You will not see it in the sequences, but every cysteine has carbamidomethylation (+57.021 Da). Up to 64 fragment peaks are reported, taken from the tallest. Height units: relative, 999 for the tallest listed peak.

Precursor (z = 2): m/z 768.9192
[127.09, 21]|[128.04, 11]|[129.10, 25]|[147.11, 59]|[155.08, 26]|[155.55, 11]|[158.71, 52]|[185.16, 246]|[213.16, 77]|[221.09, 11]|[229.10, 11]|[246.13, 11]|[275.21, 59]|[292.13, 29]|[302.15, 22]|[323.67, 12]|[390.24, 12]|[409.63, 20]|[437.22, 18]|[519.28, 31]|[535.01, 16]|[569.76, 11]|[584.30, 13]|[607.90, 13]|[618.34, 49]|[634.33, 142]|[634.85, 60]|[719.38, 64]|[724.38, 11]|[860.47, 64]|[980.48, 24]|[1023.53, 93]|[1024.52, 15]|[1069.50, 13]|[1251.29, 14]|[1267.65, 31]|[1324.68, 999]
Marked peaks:
  147.11 y1
  275.21 y2
  390.24 y3
  519.28 y4
  618.34 y5
  860.47 y7
  1023.53 y8
  1267.65 y10
  634.33 y10(2+)
  1324.68 y11
  719.38 y12(2+)
  213.16 b2
  129.10 y1-18
  185.16 a2
  127.09 int(GP-28)
  155.08 int(GP)
  302.15 int(GPF)
Top candidate: VIGPFYEIVEDKK
How sure: secure, 99%
PTMs: none | Elemental formula: C73H113N15O21 | Error: +0.2 ppm | Explained intensity: 84% | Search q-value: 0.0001 | Protein: Acyl-CoA-binding domain-containing protein 5 (ACBD5, Q5T8D3) | Position in protein: 140-152 | Protein's organism: Homo sapiens

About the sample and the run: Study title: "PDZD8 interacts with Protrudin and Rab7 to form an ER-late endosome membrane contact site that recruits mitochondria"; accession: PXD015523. The specimen is from Homo sapiens. The sample: strain: HCT116; material: cells; treatment: DSP crosslinking; extract: immunoprecipitation, on-bead tryptic digest. Proteins were cut into peptides with trypsin. The instrument in this experiment was Q Exactive Plus. Charge deconvolution was applied to those fragments whose charge was readable.